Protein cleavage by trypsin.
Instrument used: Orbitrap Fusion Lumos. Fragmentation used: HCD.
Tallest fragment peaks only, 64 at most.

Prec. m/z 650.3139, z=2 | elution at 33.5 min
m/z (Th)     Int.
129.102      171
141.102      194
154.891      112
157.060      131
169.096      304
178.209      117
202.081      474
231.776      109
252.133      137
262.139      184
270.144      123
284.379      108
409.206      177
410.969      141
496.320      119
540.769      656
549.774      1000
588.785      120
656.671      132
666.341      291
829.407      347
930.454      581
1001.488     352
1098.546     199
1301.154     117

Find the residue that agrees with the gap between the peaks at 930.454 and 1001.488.
Spacing 71.034 -> alanine (A), residue mass 71.037.

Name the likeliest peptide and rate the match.
SNPATYTGVFDK
Estimated probability: 0.99
Next best: none close

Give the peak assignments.
- y(10)++, 549.774
- y(10)-H2O++, 540.769
- y(8), 930.454
- b(2), 202.081
- y(9), 1001.488
- y(7), 829.407
- internal PA, 169.096
- y(6), 666.341
- y(10), 1098.546
- internal PA-CO, 141.102
- y(2), 262.139
- y(3), 409.206
- y(1)-H2O, 129.102
- internal PAT-H2O, 252.133
- internal PAT, 270.144

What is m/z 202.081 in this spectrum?
Assignment for m/z 202.081: b(2), i.e. the first 2 residues (SN), charge 1+.

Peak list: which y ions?
y2, y3, y6, y7, y8, y9 and y10.

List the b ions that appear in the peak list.
b2.

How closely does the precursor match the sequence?
Calculated m/z: 650.3144; error: -0.8 ppm.